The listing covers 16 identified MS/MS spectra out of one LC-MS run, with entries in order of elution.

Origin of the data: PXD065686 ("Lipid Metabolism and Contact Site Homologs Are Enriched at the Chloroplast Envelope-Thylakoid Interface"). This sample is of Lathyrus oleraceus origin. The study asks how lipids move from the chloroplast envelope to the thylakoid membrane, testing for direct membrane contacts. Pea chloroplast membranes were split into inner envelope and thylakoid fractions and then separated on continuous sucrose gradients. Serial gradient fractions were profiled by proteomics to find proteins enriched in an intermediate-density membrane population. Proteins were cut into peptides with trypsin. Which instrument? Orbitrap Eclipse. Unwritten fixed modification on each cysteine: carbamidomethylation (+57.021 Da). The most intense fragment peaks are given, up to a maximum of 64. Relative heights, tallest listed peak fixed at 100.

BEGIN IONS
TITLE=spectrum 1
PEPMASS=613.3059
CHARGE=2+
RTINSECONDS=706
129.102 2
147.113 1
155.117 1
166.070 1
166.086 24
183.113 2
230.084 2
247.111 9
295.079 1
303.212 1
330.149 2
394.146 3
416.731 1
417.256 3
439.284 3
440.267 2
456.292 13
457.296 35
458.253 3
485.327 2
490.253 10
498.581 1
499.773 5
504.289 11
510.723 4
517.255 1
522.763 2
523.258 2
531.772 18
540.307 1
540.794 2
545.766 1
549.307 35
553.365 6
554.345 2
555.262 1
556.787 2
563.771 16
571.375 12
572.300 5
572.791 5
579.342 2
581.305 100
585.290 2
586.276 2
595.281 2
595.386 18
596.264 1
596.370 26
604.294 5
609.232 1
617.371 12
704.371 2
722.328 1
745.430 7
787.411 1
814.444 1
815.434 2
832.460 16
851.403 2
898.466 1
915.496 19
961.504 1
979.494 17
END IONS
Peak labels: 147.113 (y1) | 303.212 (y2) | 417.256 (y3) | 504.289 (y4) | 617.371 (y5) | 745.430 (y6) | 832.460 (y7) | 416.731 (y7²⁺) | 979.494 (y8) | 490.253 (y8²⁺) | 563.771 (y9²⁺) | 247.111 (b2) | 394.146 (b3) | 609.232 (b5) | 722.328 (b6) | 129.102 (y1-H2O) | 814.444 (y7-H2O) | 815.434 (y7-NH3) | 915.496 (y8-CH4SO) | 458.253 (y8-CH4SO²⁺) | 531.772 (y9-CH4SO²⁺) | 555.262 (y9-NH3²⁺) | 183.113 (b2-CH4SO) | 330.149 (b3-CH4SO) | 581.305 (prec-CH4SO²⁺) | 604.294 (prec-H2O²⁺)
First choice: VM[+15.9949]M[+15.9949]SQLSNRK
Est. probability: 99%
Calculated mass: 1224.5955 Da; Precursor neutral mass: 1224.597 Da

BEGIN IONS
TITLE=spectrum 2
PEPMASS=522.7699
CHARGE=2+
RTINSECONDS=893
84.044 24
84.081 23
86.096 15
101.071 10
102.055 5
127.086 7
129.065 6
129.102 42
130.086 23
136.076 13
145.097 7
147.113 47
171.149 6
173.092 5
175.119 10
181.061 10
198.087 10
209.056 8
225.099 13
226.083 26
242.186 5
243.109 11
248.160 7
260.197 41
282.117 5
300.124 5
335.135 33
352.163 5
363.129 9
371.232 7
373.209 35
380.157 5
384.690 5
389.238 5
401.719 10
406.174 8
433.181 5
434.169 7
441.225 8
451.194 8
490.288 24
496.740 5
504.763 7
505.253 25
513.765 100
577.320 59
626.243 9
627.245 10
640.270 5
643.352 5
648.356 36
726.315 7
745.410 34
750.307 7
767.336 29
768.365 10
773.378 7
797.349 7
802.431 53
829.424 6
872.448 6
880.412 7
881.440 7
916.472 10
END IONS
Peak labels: 147.113 (y1) | 260.197 (y2) | 389.238 (y3) | 490.288 (y4) | 577.320 (y5) | 648.356 (y6) | 745.410 (y7) | 373.209 (y7²⁺) | 802.431 (y8) | 401.719 (y8²⁺) | 916.472 (y9) | 243.109 (b2) | 129.102 (y1-H2O) | 130.086 (y1-NH3) | 242.186 (y2-H2O) | 371.232 (y3-H2O) | 225.099 (b2-H2O) | 226.083 (b2-NH3) | 282.117 (b3-H2O) | 380.157 (b4-NH3) | 451.194 (b5-NH3) | 767.336 (b8-H2O) | 880.412 (b9-H2O) | 101.071 (a1) | 513.765 (prec-H2O²⁺) | 84.044 (imm E-H2O) | 84.081 (imm K-NH3) | 86.096 (imm L/I) | 102.055 (imm E)
First choice: QNGPASTEIK
Est. probability: 99%
Calculated mass: 1043.5247 Da; Precursor neutral mass: 1043.525 Da

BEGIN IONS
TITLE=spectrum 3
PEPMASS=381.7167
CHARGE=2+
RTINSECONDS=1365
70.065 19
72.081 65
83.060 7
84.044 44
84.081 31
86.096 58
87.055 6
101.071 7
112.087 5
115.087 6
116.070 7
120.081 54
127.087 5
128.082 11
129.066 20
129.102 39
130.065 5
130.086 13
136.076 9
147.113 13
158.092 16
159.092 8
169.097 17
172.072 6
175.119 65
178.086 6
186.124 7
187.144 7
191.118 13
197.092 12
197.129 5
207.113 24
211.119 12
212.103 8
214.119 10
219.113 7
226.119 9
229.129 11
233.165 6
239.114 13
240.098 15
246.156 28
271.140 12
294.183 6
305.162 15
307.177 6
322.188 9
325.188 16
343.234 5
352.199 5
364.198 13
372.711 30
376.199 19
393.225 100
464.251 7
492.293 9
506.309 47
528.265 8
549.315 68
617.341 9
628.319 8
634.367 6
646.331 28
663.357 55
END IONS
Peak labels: 175.119 (y1) | 322.188 (y2) | 393.225 (y3) | 492.293 (y4) | 549.315 (y5) | 663.357 (y6) | 214.119 (b2) | 271.140 (b3) | 158.092 (y1-NH3) | 305.162 (y2-NH3) | 376.199 (y3-NH3) | 646.331 (y6-NH3) | 197.092 (b2-NH3) | 352.199 (b4-H2O) | 186.124 (a2) | 372.711 (prec-H2O²⁺) | 172.072 (NG internal) | 191.118 (AF-CO internal) | 219.113 (AF internal) | 72.081 (imm V) | 87.055 (imm N) | 112.087 (imm R-NH3) | 120.081 (imm F)
First choice: VNGVAFR
Est. probability: 99%
Calculated mass: 761.4184 Da; Precursor neutral mass: 761.419 Da

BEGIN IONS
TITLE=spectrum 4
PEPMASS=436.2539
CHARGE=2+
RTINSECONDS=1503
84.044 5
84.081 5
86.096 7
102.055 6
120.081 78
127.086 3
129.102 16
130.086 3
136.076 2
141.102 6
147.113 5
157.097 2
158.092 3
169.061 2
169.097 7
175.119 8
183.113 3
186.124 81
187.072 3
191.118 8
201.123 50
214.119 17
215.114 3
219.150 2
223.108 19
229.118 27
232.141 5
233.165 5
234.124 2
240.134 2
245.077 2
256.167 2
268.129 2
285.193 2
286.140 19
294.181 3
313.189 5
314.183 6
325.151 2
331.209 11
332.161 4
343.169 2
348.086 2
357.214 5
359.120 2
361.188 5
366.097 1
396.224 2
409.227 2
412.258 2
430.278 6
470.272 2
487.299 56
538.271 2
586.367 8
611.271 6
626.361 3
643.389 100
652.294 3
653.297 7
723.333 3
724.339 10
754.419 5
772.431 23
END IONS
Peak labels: 175.119 (y1) | 232.141 (y2) | 331.209 (y3) | 430.278 (y4) | 487.299 (y5) | 586.367 (y6) | 643.389 (y7) | 772.431 (y8) | 229.118 (b2) | 286.140 (b3) | 158.092 (y1-NH3) | 215.114 (y2-NH3) | 314.183 (y3-NH3) | 470.272 (y5-NH3) | 626.361 (y7-NH3) | 754.419 (y8-H2O) | 268.129 (b3-H2O) | 201.123 (a2) | 129.102 (GV-CO internal) | 157.097 (GV internal) | 169.061 (EG-H2O internal) | 187.072 (EG internal) | 214.119 (GVG internal) | 256.167 (VGV internal) | 313.189 (GVGV internal) | 84.044 (imm E-H2O) | 102.055 (imm E)
First choice: VEGVGVVGR
Est. probability: 99%
Calculated mass: 870.4923 Da; Precursor neutral mass: 870.493 Da

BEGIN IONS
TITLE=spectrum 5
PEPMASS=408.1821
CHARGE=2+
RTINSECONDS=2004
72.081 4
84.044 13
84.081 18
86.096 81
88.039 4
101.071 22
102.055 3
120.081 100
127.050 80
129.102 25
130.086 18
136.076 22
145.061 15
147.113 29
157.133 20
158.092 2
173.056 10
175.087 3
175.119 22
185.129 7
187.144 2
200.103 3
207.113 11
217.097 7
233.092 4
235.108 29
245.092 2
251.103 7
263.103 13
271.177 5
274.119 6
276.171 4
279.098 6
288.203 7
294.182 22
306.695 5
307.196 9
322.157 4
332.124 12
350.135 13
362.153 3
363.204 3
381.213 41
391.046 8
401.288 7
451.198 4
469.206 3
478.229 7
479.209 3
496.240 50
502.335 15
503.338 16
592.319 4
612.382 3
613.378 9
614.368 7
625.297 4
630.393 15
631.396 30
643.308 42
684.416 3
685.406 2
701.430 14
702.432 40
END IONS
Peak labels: 147.113 (y1) | 294.182 (y2) | 381.213 (y3) | 496.240 (y4) | 643.308 (y5) | 322.157 (y5²⁺) | 173.056 (b2) | 129.102 (y1-H2O) | 130.086 (y1-NH3) | 276.171 (y2-H2O) | 363.204 (y3-H2O) | 478.229 (y4-H2O) | 479.209 (y4-NH3) | 625.297 (y5-H2O) | 145.061 (a2) | 332.124 (FDS-H2O internal) | 350.135 (FDS internal) | 84.081 (imm K-NH3) | 88.039 (imm D) | 120.081 (imm F)
First choice: GDFDSFK
Est. probability: 98%
Calculated mass: 814.3497 Da; Precursor neutral mass: 814.350 Da
Probably co-isolated: IAQTLLR, charge 2, m/z 407.76; its peaks: 175.119 (y1) | 185.129 (b2) | 288.203 (y2) | 401.288 (y3) | 502.335 (y4) | 630.393 (y5) | 701.430 (y6)

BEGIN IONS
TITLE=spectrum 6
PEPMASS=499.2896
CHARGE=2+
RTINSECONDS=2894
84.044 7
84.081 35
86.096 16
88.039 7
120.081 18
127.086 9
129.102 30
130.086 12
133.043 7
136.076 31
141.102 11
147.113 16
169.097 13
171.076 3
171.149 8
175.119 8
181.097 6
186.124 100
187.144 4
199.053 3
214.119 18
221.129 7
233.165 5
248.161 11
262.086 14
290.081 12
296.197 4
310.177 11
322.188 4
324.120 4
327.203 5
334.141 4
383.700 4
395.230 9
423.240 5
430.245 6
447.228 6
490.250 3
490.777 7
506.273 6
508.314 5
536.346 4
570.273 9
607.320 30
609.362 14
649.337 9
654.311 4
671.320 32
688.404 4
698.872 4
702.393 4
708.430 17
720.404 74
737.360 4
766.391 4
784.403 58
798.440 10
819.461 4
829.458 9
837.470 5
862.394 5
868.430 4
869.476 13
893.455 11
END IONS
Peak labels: 147.113 (y1) | 310.177 (y2) | 536.346 (y4) | 798.440 (y6) | 869.476 (y7) | 688.404 (b6) | 129.102 (y1-H2O) | 130.086 (y1-NH3) | 490.777 (prec-NH3²⁺) | 84.081 (imm K-NH3) | 86.096 (imm L/I) | 88.039 (imm D) | 120.081 (imm F) | 136.076 (imm Y)
First choice: KAFDLLYK
Est. probability: 99%
Calculated mass: 996.5644 Da; Precursor neutral mass: 996.565 Da
Probably co-isolated: CEVTLFTK, charge 2, m/z 499.25; its peaks: 248.161 (y2) | 290.081 (b2) | 395.230 (y3) | 508.314 (y4) | 609.362 (y5) | 708.430 (y6) | 837.470 (y7)

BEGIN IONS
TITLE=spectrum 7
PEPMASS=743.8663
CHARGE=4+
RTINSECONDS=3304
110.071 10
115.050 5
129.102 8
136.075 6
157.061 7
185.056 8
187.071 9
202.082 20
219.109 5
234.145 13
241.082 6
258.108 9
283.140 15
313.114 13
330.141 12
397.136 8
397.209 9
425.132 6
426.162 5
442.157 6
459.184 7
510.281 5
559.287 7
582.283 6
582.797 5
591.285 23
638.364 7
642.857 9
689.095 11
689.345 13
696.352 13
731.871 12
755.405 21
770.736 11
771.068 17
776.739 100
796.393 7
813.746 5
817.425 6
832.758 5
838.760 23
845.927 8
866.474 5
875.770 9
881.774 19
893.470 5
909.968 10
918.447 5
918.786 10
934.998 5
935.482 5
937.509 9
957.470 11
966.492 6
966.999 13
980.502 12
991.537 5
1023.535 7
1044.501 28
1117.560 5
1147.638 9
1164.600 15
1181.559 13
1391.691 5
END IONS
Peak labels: 234.145 (y2) | 397.209 (y3) | 957.470 (y8) | 1044.501 (y9) | 1181.559 (y10) | 591.285 (y10²⁺) | 1391.691 (y12) | 696.352 (y12²⁺) | 731.871 (y13²⁺) | 796.393 (y14²⁺) | 845.927 (y15²⁺) | 909.968 (y16²⁺) | 966.999 (y17²⁺) | 1023.535 (y18²⁺) | 1164.600 (y21²⁺) | 776.739 (y21³⁺) | 838.760 (y23³⁺) | 881.774 (y24³⁺) | 202.082 (b2) | 330.141 (b3) | 459.184 (b4) | 129.102 (y1-H2O) | 893.470 (y8-CH4SO) | 980.502 (y9-CH4SO) | 1117.560 (y10-CH4SO) | 559.287 (y10-CH4SO²⁺) | 582.283 (y10-H2O²⁺) | 934.998 (y17-CH4SO²⁺) | 991.537 (y18-CH4SO²⁺) | 185.056 (b2-NH3) | 313.114 (b3-NH3) | 442.157 (b4-NH3) | 187.071 (EG internal) | 258.108 (QE internal) | 283.140 (PGQ internal) | 638.364 (PGQINK internal) | 110.071 (imm H) | 136.075 (imm Y)
First choice: SNQEGEPGQINKVEAPIHSSNVM[+15.9949]LYSK
Est. probability: 99%
Calculated mass: 2971.4345 Da; Precursor neutral mass: 2971.436 Da

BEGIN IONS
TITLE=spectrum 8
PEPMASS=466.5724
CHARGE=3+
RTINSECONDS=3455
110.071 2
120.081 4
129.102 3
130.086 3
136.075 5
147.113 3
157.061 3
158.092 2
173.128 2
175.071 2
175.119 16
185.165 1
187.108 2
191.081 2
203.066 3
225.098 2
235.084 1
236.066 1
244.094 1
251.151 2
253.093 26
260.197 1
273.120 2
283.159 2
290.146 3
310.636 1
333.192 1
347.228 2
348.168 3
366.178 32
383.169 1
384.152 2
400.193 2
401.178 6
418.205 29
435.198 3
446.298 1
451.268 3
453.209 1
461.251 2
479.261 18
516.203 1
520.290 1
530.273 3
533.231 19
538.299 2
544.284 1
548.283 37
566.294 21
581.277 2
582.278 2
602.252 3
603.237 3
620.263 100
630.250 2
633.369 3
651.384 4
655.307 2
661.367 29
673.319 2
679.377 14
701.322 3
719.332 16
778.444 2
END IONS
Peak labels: 175.119 (y1) | 290.146 (y2) | 418.205 (y3) | 533.231 (y4) | 620.263 (y5) | 310.636 (y5²⁺) | 719.332 (y6) | 253.093 (b2) | 366.178 (b3) | 479.261 (b4) | 566.294 (b5) | 679.377 (b6) | 778.444 (b7) | 158.092 (y1-NH3) | 273.120 (y2-NH3) | 400.193 (y3-H2O) | 401.178 (y3-NH3) | 516.203 (y4-NH3) | 602.252 (y5-H2O) | 603.237 (y5-NH3) | 701.322 (y6-H2O) | 235.084 (b2-H2O) | 348.168 (b3-H2O) | 461.251 (b4-H2O) | 548.283 (b5-H2O) | 661.367 (b6-H2O) | 225.098 (a2) | 451.268 (a4) | 538.299 (a5) | 651.384 (a6) | 175.071 (SD-CO internal) | 187.108 (VS internal) | 203.066 (SD internal) | 244.094 (DQ internal) | 251.151 (HL internal) | 110.071 (imm H)
First choice: DHLLSLVSDQDR
Est. probability: 99%
Calculated mass: 1396.6947 Da; Precursor neutral mass: 1396.695 Da

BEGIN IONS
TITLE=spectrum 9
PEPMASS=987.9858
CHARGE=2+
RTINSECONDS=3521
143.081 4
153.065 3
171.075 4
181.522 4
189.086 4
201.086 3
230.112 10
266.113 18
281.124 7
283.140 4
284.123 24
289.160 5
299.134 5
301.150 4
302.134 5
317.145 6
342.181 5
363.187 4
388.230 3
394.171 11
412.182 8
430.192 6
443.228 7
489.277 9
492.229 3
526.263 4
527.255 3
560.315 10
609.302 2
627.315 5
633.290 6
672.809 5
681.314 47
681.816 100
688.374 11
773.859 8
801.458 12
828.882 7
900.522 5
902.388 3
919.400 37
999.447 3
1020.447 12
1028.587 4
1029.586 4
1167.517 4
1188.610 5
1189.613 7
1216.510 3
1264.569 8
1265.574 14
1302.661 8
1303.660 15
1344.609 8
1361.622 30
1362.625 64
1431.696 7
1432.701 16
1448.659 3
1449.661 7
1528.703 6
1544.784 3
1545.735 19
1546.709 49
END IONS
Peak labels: 289.160 (y2) | 388.230 (y3) | 489.277 (y4) | 560.315 (y5) | 688.374 (y6) | 801.458 (y7) | 900.522 (y8) | 1028.587 (y9) | 1188.610 (y10) | 1302.661 (y11) | 1431.696 (y12) | 1544.784 (y13) | 526.263 (b6-H2O) | 1029.586 (y9 isotope) | 1189.613 (y10 isotope)
First choice: GGQSTLENCQVLQATVNR
Est. probability: 90%
Calculated mass: 1973.9589 Da; Precursor neutral mass: 1973.957 Da

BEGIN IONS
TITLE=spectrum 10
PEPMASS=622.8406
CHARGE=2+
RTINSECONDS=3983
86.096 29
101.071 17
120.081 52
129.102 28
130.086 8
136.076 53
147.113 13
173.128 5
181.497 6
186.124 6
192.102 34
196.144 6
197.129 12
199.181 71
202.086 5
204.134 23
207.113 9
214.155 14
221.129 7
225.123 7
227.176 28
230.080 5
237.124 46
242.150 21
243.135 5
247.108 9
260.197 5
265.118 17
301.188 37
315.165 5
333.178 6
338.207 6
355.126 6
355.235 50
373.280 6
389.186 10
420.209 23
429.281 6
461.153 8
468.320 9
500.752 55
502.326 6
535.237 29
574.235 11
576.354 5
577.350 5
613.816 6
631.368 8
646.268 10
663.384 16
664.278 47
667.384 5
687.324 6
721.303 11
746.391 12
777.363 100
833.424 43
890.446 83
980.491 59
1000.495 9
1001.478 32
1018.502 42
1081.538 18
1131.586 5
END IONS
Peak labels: 147.113 (y1) | 204.134 (y2) | 333.178 (y3) | 420.209 (y4) | 535.237 (y5) | 664.278 (y6) | 777.363 (y7) | 389.186 (y7²⁺) | 890.446 (y8) | 1018.502 (y9) | 1131.586 (y10) | 227.176 (b2) | 355.235 (b3) | 468.320 (b4) | 129.102 (y1-H2O) | 130.086 (y1-NH3) | 186.124 (y2-H2O) | 315.165 (y3-H2O) | 646.268 (y6-H2O) | 1000.495 (y9-H2O) | 1001.478 (y9-NH3) | 500.752 (y9-H2O²⁺) | 338.207 (b3-NH3) | 1081.538 (b10-NH3) | 199.181 (a2) | 214.155 (LQ-CO internal) | 225.123 (LE-H2O internal) | 242.150 (LQ internal) | 243.135 (LE internal) | 461.153 (EDSE internal) | 86.096 (imm L/I) | 101.071 (imm Q)
First choice: LLQILEDSEGK
Est. probability: 99%
Calculated mass: 1243.6660 Da; Precursor neutral mass: 1243.667 Da

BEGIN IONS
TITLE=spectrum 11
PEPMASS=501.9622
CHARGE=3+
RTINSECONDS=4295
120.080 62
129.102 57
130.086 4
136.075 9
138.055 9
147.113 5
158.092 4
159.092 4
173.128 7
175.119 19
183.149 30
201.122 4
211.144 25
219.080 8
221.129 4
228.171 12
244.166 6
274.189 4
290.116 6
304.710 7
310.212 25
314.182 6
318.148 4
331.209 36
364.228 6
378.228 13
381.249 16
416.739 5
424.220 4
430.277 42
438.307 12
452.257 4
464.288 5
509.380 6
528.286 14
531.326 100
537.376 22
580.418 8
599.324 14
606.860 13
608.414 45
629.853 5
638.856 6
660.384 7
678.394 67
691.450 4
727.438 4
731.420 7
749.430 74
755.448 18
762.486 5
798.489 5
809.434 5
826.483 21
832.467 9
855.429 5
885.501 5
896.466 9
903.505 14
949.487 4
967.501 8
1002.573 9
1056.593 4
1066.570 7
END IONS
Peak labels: 175.119 (y1) | 274.189 (y2) | 331.209 (y3) | 430.277 (y4) | 531.326 (y5) | 678.394 (y6) | 749.430 (y7) | 896.466 (y8) | 967.501 (y9) | 1066.570 (y10) | 638.856 (y12²⁺) | 228.171 (b2) | 438.307 (b4) | 537.376 (b5) | 608.414 (b6) | 304.710 (b6²⁺) | 755.448 (b7) | 378.228 (b7²⁺) | 826.483 (b8) | 158.092 (y1-NH3) | 314.182 (y3-NH3) | 660.384 (y6-H2O) | 731.420 (y7-H2O) | 832.467 (y8-CH4SO) | 903.505 (y9-CH4SO) | 949.487 (y9-H2O) | 1002.573 (y10-CH4SO) | 606.860 (y12-CH4SO²⁺) | 629.853 (y12-H2O²⁺) | 211.144 (b2-NH3) | 691.450 (b7-CH4SO) | 762.486 (b8-CH4SO) | 1056.593 (b10-H2O) | 509.380 (a5) | 580.418 (a6) | 798.489 (a8) | 173.128 (TV-CO internal) | 201.122 (TV internal) | 219.080 (AM[+15.9949] internal) | 290.116 (AM[+15.9949]A internal) | 310.212 (VPL internal) | 318.148 (VAM[+15.9949] internal) | 381.249 (PLVA internal) | 528.286 (PLVAM[+15.9949] internal) | 599.324 (PLVAM[+15.9949]A internal) | 120.080 (imm F)
First choice: KVPLVAM[+15.9949]AFTVGVR
Est. probability: 99%
Calculated mass: 1502.8643 Da; Precursor neutral mass: 1502.865 Da

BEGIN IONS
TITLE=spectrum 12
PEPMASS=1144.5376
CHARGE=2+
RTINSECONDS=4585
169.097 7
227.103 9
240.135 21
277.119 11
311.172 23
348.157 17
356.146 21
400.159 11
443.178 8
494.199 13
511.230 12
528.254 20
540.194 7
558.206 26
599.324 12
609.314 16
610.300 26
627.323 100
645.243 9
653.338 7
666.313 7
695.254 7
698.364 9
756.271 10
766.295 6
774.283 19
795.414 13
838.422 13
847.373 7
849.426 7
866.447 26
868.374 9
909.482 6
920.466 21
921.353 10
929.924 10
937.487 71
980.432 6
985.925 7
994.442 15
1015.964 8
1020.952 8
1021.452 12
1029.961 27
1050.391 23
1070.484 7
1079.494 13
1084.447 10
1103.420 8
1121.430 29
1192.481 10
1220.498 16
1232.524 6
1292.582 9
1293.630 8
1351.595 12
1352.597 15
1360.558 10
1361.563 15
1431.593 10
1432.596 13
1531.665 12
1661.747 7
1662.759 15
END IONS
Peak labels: 1351.595 (y12) | 1661.747 (y16) | 400.159 (b4) | 528.254 (b5) | 627.323 (b6) | 795.414 (b8) | 866.447 (b9) | 937.487 (b10) | 511.230 (b5-NH3) | 609.314 (b6-H2O) | 610.300 (b6-NH3) | 849.426 (b9-NH3) | 920.466 (b10-NH3) | 847.373 (b17-NH3²⁺) | 1020.952 (b20-NH3²⁺) | 1070.484 (b21-NH3²⁺) | 599.324 (a6) | 240.135 (PAA internal) | 311.172 (PAAA internal) | 348.157 (FEA internal) | 356.146 (PEE internal) | 443.178 (PEES internal) | 558.206 (PEESD internal) | 645.243 (PEESDS internal) | 1021.452 (b20-NH3²⁺ isotope) | 1352.597 (y12 isotope)
First choice: GNNNKVPAAAPEESDSEFEAVI
Est. probability: 90%
Calculated mass: 2287.0604 Da; Precursor neutral mass: 2287.061 Da

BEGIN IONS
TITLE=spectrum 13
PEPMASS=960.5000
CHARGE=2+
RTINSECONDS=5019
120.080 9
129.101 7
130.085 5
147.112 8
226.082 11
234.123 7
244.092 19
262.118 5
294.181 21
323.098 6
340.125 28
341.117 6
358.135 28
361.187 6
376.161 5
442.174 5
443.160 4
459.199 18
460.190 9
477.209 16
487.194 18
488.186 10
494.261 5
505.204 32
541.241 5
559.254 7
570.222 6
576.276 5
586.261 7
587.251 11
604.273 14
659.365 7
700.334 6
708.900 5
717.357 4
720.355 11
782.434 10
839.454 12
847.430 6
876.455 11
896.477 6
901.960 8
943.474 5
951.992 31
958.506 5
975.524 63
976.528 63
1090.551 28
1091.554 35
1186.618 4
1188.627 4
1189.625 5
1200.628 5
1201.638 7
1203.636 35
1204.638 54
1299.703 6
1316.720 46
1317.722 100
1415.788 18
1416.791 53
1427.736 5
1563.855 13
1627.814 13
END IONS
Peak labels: 147.112 (y1) | 294.181 (y2) | 494.261 (y4) | 720.355 (y6) | 876.455 (y7) | 975.524 (y8) | 1090.551 (y9) | 1203.636 (y10) | 1316.720 (y11) | 1415.788 (y12) | 244.092 (b2) | 358.135 (b3) | 505.204 (b4) | 604.273 (b5) | 717.357 (b6) | 1200.628 (b10) | 129.101 (y1-H2O) | 130.085 (y1-NH3) | 958.506 (y8-NH3) | 1186.618 (y10-NH3) | 1299.703 (y11-NH3) | 226.082 (b2-H2O) | 340.125 (b3-H2O) | 487.194 (b4-H2O) | 586.261 (b5-H2O) | 587.251 (b5-NH3) | 700.334 (b6-NH3) | 477.209 (a4) | 576.276 (a5) | 234.123 (NF-CO internal) | 262.118 (NF internal) | 361.187 (NFV internal) | 376.161 (NNF internal) | 120.080 (imm F) | 976.528 (y8 isotope) | 1091.554 (y9 isotope)
First choice: ENNFVILDVRPEAEFK
Est. probability: 99%
Calculated mass: 1918.9789 Da; Precursor neutral mass: 1918.985 Da

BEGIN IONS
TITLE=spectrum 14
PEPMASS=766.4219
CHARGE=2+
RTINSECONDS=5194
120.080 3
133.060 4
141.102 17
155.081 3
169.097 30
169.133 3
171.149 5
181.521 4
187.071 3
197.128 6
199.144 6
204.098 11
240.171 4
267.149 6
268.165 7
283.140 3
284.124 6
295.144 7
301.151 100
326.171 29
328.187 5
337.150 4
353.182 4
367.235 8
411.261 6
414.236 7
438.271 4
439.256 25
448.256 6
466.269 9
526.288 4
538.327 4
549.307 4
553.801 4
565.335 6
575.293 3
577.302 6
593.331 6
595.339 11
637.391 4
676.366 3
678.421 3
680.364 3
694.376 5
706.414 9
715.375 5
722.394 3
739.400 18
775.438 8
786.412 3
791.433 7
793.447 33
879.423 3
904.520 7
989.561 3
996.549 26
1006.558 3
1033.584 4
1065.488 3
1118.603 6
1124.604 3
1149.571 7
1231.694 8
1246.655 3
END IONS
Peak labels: 133.060 (y1) | 204.098 (y2) | 301.151 (y3) | 414.236 (y4) | 739.400 (y7) | 1006.558 (y10) | 199.144 (b2) | 328.187 (b3) | 526.288 (b5) | 680.364 (b7) | 793.447 (b8) | 989.561 (b10) | 1118.603 (b11) | 1231.694 (b12) | 187.071 (y2-NH3) | 283.140 (y3-H2O) | 284.124 (y3-NH3) | 775.438 (b8-H2O) | 171.149 (a2) | 141.102 (PA-CO internal) | 155.081 (PG internal) | 169.097 (PA internal) | 169.133 (PV-CO internal) | 197.128 (PV internal) | 268.165 (PGI internal) | 326.171 (VEP internal) | 353.182 (PTPG internal) | 367.235 (GIPV internal) | 439.256 (IPVE internal) | 466.269 (PTPGI internal) | 593.331 (PGIPVE internal)
First choice: VVEPTPGIPVEIPAN
Est. probability: 99%
Calculated mass: 1530.8294 Da; Precursor neutral mass: 1530.829 Da
Probably co-isolated: FFIQPLAPTEAAAR, charge 2, m/z 766.42; its peaks: 295.144 (b2) | 715.375 (y7) | 786.412 (y8) | 996.549 (y10) | 1124.604 (y11)

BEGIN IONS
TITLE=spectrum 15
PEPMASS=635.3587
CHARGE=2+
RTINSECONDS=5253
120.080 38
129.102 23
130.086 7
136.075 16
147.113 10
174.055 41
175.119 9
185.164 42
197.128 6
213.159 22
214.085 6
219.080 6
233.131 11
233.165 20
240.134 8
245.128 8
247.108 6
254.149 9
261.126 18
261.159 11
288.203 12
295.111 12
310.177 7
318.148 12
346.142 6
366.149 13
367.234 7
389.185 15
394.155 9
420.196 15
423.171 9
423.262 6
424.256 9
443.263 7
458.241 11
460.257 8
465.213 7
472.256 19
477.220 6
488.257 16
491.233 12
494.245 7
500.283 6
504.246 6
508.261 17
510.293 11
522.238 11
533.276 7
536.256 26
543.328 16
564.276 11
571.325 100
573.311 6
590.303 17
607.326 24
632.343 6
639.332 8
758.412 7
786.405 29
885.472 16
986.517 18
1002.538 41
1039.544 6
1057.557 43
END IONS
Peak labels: 147.113 (y1) | 423.262 (y3) | 510.293 (y4) | 639.332 (y5) | 786.405 (y6) | 885.472 (y7) | 986.517 (y8) | 1057.557 (y9) | 213.159 (b2) | 129.102 (y1-H2O) | 130.086 (y1-NH3) | 1039.544 (y9-H2O) | 367.234 (b4-H2O) | 185.164 (a2) | 120.080 (imm F) | 136.075 (imm Y)
First choice: VLATVFESYLK
Est. probability: 99%
Calculated mass: 1268.7016 Da; Precursor neutral mass: 1268.703 Da

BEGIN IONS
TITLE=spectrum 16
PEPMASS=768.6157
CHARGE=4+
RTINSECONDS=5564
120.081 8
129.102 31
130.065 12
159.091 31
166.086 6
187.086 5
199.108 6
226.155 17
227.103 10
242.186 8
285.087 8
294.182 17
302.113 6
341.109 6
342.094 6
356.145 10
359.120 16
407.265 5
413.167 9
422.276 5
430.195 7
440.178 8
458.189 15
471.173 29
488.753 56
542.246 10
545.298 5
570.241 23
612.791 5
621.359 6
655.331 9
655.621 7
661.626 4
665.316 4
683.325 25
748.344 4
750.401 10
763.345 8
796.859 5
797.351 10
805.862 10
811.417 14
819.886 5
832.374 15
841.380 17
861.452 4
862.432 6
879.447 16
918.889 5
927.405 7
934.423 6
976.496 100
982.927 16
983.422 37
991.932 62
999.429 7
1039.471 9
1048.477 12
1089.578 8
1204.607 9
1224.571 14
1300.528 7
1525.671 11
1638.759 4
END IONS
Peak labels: 166.086 (y1) | 294.182 (y2) | 407.265 (y3) | 621.359 (y5) | 750.401 (y6) | 976.496 (y8) | 488.753 (y8²⁺) | 1089.578 (y9) | 545.298 (y9²⁺) | 1204.607 (y10) | 359.120 (b3) | 458.189 (b4) | 683.325 (b6) | 879.447 (b8) | 748.344 (b13²⁺) | 805.862 (b14²⁺) | 841.380 (b15²⁺) | 934.423 (b16²⁺) | 991.932 (b17²⁺) | 661.626 (b17³⁺) | 1048.477 (b18²⁺) | 341.109 (b3-H2O) | 342.094 (b3-NH3) | 440.178 (b4-H2O) | 665.316 (b6-H2O) | 861.452 (b8-H2O) | 862.432 (b8-NH3) | 796.859 (b14-H2O²⁺) | 797.351 (b14-NH3²⁺) | 832.374 (b15-H2O²⁺) | 982.927 (b17-H2O²⁺) | 983.422 (b17-NH3²⁺) | 1039.471 (b18-H2O²⁺) | 430.195 (a4) | 199.108 (PE-CO internal) | 226.155 (PK internal) | 227.103 (PE internal) | 242.186 (LK internal) | 302.113 (WD internal) | 356.145 (PEE internal) | 422.276 (VPKP internal) | 471.173 (PEED internal) | 570.241 (PEEDV internal) | 120.081 (imm F) | 159.091 (imm W)
First choice: QDDVPKPVKEEDDDAWDLPEEDVLKF
Est. probability: 99%
Calculated mass: 3070.4295 Da; Precursor neutral mass: 3070.434 Da